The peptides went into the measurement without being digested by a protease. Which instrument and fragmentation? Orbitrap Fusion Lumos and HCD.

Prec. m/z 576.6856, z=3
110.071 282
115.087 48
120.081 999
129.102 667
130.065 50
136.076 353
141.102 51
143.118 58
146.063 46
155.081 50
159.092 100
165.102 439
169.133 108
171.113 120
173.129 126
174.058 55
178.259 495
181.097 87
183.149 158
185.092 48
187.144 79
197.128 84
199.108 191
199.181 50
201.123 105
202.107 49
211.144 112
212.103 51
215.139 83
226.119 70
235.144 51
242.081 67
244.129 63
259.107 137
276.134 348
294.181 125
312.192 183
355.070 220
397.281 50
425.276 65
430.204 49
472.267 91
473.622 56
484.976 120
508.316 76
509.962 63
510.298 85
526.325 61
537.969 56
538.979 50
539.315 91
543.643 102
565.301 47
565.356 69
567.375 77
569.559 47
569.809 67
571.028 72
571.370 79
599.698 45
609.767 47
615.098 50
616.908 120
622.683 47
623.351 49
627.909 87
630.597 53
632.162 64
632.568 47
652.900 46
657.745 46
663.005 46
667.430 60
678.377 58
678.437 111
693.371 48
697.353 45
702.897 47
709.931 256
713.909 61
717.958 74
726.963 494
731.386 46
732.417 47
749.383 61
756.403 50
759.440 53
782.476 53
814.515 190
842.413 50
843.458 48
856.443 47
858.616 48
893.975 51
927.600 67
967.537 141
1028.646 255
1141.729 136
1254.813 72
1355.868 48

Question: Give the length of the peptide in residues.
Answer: Length: 15 residues.

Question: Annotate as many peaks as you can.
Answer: 814.515 [y7+]; 927.600 [y8+ +L]; 1028.646 [y9+ +T]; 1141.729 [y10+ +L]; 571.370 [y10++]; 1254.813 [y11+ +L]; 627.909 [y11++]; 1355.868 [y12+ +T]; 678.437 [y12++]; 726.963 [y13++ +P]; 484.976 [y13+++]; 276.134 [b2+ +FQ]; 717.958 [y13-H2O++]; 782.476 [y14-NH3++]; 259.107 [b2-NH3+]; 294.181 [internal-PTL-H2O]; 312.192 [internal-PTL]; 425.276 [internal-PTLL]; 526.325 [internal-PTLLT]; 120.081 [imm F]

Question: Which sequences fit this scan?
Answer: FQPTLLTLPRIKVTT (0.99)